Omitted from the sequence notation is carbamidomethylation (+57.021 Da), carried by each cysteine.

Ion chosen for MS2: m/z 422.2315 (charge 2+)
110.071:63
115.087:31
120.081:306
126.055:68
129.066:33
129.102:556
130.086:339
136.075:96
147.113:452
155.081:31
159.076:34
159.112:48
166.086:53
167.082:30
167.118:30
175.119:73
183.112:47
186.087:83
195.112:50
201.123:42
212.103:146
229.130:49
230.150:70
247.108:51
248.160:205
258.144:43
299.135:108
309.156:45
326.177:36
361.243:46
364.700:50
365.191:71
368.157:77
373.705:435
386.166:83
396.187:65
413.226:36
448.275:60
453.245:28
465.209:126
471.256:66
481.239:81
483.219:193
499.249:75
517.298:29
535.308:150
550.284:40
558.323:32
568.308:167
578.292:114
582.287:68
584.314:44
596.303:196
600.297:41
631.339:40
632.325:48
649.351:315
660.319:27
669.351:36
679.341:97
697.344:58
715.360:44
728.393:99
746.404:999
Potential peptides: {"PPNSSLTK": "confident"}
Formula: C36H62N10O13
Theoretical neutral mass: 842.4498 Da
Error: -1.6 ppm
Matched intensity: 78%
Backbone bonds with an ion: 7 of 7
Protein: S-arrestin (SAG, P08168)
Organism: Bos taurus
Termini: one end was not made by the enzyme
Interpreted peaks: 147.113 [y1], 248.160 [y2], 361.243 [y3], 448.275 [y4], 535.308 [y5], 649.351 [y6], 746.404 [y7], 373.705 [y7++], 195.112 [b2], 309.156 [b3], 396.187 [b4], 483.219 [b5], 596.303 [b6], 697.344 [b7], 129.102 [y1-H2O], 130.086 [y1-NH3], 230.150 [y2-H2O], 517.298 [y5-H2O], 631.339 [y6-H2O], 632.325 [y6-NH3], 728.393 [y7-H2O], 364.700 [y7-H2O++], 365.191 [y7-NH3++], 465.209 [b5-H2O], 578.292 [b6-H2O], 679.341 [b7-H2O], 167.118 [a2], 568.308 [a6], 669.351 [a7], 413.226 [precursor-H2O++], 183.112 [int. SL-H2O], 201.123 [int. SL], 212.103 [int. PN], 299.135 [int. PNS], 386.166 [int. PNSS], 499.249 [int. PNSSL], 600.297 [int. PNSSLT]

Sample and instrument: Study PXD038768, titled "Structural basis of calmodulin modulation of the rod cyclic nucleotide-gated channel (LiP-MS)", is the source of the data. Biological source: Bos taurus. Rod outer segments in LiP buffer, calmodulin titration, 5 min proteinase K or water, boiled, deoxycholate, TCEP/iodoacetamide, trypsin/Lys-C, C18 cleanup; Easy-nLC 1200 C18 120 min gradient, Orbitrap Exploris 480, 41-window DIA; pooled DDA for library. Recorded for this sample: material: rod outer segment membranes. Digestion of the proteins employed trypsin. Note that the data were acquired on Orbitrap Exploris 480 with HCD fragmentation.